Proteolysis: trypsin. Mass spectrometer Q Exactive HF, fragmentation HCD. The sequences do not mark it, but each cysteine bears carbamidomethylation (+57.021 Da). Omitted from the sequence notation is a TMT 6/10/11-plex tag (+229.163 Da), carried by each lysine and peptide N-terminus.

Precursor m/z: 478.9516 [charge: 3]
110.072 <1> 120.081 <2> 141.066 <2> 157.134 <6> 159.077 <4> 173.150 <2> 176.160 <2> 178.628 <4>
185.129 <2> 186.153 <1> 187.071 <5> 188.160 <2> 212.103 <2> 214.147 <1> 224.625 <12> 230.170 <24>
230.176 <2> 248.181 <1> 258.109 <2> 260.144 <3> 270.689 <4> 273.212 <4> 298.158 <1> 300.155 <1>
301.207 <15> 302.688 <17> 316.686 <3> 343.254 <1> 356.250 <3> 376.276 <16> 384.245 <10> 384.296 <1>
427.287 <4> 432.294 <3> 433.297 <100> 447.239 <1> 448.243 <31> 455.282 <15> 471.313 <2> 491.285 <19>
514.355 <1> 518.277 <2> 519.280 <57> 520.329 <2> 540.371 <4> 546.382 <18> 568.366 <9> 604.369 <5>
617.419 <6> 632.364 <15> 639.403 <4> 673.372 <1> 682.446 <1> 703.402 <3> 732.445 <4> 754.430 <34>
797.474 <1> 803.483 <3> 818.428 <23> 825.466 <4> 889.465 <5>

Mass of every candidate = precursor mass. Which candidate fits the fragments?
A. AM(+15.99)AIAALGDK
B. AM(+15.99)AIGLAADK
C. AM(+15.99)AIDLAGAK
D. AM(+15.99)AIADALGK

Option D.

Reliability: 0.99
What each peak is: 376.28 = y1 | 433.30 = y2 | 546.38 = y3 | 617.42 = y4 | 732.45 = y5 | 803.48 = y6 | 301.21 = b1 | 448.24 = b2 | 519.28 = b3 | 632.36 = b4 | 703.40 = b5 | 818.43 = b6 | 889.47 = b7 | 384.25 = b2-CH4SO | 455.28 = b3-CH4SO | 568.37 = b4-CH4SO | 639.40 = b5-CH4SO | 754.43 = b6-CH4SO | 825.47 = b7-CH4SO | 273.21 = a1 | 491.29 = a3 | 604.37 = a4 | 157.13 = AI-CO internal | 159.08 = AD-CO internal | 185.13 = AI internal | 187.07 = AD internal | 258.11 = ADA internal | 300.16 = IAD internal | 230.17 = cleaved tag